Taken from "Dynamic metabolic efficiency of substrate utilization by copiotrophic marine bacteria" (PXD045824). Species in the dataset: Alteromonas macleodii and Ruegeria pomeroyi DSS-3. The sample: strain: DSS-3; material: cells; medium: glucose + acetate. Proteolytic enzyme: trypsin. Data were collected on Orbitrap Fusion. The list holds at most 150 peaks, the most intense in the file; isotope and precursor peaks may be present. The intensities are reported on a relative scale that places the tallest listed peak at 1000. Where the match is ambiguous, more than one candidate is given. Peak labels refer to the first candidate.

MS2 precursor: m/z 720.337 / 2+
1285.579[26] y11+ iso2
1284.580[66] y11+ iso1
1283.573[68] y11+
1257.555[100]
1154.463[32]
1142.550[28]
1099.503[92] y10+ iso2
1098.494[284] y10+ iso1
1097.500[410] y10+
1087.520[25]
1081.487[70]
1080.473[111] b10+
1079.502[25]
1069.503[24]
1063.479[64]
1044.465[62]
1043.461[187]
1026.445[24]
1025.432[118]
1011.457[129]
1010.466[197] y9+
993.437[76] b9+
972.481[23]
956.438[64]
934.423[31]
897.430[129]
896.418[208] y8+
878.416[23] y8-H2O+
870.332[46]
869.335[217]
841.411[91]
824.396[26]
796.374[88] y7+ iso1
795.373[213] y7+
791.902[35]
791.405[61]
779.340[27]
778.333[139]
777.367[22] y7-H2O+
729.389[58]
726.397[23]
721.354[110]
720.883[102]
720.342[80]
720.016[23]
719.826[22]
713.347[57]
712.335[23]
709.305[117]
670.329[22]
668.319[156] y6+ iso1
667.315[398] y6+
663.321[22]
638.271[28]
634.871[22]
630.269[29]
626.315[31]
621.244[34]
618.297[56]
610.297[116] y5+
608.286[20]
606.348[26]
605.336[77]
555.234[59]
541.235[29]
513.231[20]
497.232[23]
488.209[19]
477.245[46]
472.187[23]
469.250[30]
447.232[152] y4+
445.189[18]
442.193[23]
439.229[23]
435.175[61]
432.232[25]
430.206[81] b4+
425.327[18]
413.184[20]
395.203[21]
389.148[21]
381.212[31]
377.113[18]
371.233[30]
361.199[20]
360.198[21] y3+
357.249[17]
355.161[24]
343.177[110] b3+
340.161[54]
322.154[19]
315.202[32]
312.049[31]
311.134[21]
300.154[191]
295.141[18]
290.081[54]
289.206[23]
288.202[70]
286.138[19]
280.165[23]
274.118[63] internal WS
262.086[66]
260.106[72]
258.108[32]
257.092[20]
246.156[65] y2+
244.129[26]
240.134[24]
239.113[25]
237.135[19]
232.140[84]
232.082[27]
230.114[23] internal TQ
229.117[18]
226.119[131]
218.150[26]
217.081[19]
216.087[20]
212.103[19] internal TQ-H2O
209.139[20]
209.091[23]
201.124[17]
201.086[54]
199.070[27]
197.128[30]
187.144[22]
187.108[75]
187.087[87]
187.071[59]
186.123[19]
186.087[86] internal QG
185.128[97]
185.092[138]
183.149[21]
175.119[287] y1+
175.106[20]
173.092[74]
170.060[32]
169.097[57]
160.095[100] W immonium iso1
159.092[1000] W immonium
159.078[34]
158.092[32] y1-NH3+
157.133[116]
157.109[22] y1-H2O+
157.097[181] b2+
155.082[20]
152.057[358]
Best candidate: GVWSNTQGYSNAR
Match confidence: 0.99
Formula: C61H90N20O21
Calculated monoisotopic mass: 1438.6589 Da
Matched intensity: 45%
Protein's organism: Ruegeria pomeroyi
Observed mass: 1438.659 Da
Stretches of unproven order: G1-V2